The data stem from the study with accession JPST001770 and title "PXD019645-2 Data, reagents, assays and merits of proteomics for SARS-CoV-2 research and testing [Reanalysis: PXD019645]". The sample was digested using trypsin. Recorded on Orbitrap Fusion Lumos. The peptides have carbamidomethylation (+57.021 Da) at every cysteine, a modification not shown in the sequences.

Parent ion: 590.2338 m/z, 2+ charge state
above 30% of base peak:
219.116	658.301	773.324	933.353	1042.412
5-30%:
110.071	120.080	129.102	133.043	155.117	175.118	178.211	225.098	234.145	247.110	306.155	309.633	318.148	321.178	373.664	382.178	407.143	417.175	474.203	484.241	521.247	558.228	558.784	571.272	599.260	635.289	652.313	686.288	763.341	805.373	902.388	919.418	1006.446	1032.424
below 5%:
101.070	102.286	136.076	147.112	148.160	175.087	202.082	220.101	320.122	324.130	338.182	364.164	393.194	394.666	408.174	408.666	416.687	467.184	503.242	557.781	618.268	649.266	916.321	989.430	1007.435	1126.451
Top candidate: M[+15.9949]VCSSTCYR
Confidence in the match: almost certain, 99%
PTMs: oxidation on M1
Molecular formula: C45H74N14O17S3
Monoisotopic mass: 1178.4519 Da
Precursor mass error: +1.0 ppm
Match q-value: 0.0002
Measured neutral mass: 1178.453 Da
Stretches of unproven order: T6-C7
Peak labels: 175.118 -> y1, 338.182 -> y2, 599.260 -> y4, 686.288 -> y5, 773.324 -> y6, 933.353 -> y7, 467.184 -> y7 2+, 1032.424 -> y8, 247.110 -> b2, 407.143 -> b3, 916.321 -> y7-NH3, 219.116 -> a2, 133.043 -> Imm-C(cam), 136.076 -> Imm-Y